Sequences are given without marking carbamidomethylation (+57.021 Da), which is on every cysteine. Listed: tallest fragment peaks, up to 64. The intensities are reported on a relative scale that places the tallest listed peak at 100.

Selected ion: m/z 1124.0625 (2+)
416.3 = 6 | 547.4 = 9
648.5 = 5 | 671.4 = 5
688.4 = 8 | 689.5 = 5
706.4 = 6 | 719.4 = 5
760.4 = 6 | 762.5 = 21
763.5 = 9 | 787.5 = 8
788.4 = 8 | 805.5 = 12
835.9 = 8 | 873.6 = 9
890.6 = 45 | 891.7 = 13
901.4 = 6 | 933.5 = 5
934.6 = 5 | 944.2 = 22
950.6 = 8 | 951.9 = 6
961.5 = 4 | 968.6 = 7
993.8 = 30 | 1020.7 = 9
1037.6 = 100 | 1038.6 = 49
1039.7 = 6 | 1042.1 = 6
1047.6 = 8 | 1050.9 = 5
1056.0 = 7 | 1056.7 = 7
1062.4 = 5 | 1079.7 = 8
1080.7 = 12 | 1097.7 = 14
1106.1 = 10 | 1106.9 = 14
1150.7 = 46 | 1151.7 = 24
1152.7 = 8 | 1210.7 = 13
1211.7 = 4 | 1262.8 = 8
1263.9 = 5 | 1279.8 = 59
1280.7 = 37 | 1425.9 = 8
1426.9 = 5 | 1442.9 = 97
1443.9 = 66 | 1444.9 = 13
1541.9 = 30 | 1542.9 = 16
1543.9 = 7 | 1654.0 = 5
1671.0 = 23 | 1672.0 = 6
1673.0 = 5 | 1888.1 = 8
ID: FNVSEEVYEIFQNTMLKR
P(correct): 99%
Also possible: none close
Molecular formula: C101H155N25O31S | Theoretical neutral mass: 2246.1042 Da | Error: +2.8 ppm | Share of listed intensity explained: 84% | Bonds covered: 14 of 17 | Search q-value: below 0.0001
Peak annotations: y3+ 416.3, y4+ 547.4, y5+ 648.5, b6-H2O+ 688.4, b6+ 706.4, y6+ 762.5, y6+ isotope 763.5, b7-H2O+ 787.5, b7-NH3+ 788.4, b7+ 805.5, y13++ 835.9, y7-NH3+ 873.6, y7+ 890.6, y7+ isotope 891.7, y15++ 944.2, b8-H2O+ 950.6, b8+ 968.6, y16++ 993.8, y8-NH3+ 1020.7, y8+ 1037.6, y8+ isotope 1038.6, y17++ 1050.9, b9-H2O+ 1079.7, b9-NH3+ 1080.7, b9+ 1097.7, y9+ 1150.7, y9+ isotope 1151.7, b10+ 1210.7, b10+ isotope 1211.7, y10-NH3+ 1262.8, y10-NH3+ isotope 1263.9, y10+ 1279.8, y10+ isotope 1280.7, y11+ 1442.9, y11+ isotope 1443.9, y12+ 1541.9, y12+ isotope 1542.9, y13-NH3+ 1654.0, y13+ 1671.0, y13+ isotope 1672.0

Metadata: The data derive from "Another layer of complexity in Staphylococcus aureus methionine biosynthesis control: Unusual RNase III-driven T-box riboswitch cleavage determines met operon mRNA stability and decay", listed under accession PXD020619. Organism(s): Staphylococcus aureus subsp. aureus str. Newman. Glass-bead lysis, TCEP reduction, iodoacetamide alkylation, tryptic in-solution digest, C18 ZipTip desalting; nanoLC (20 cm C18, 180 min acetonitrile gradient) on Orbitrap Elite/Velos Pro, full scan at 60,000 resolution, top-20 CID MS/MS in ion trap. Peptides were generated by digestion with trypsin. Dissociation method: CID. Expect fragment mass errors of up to 0.5 m/z.